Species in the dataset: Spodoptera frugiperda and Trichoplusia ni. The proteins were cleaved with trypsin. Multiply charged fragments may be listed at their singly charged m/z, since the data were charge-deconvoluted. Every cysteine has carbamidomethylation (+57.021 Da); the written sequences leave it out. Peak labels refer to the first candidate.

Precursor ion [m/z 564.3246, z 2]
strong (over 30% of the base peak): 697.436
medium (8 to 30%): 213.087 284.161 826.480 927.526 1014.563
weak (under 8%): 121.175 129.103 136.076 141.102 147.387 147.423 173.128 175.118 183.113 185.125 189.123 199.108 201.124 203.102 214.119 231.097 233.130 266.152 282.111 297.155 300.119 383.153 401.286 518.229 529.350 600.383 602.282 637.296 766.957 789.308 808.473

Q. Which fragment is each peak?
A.
a2+	173.13
y1+	175.12
b2-H2O+	183.11
b2+	201.12
TE-CO internal	203.10
TE-H2O internal	213.09
TE internal	231.10
b3-H2O+	284.16
PAQ internal	297.16
y3+	401.29
y4+	529.35
y5+	600.38
y6+	697.44
y7-H2O+	808.47
y7+	826.48
y8+	927.53
y9+	1014.56

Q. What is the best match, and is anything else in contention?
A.
#1 LSTEPAQLIR (prob. 0.99)

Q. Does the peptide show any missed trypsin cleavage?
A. Count: 0.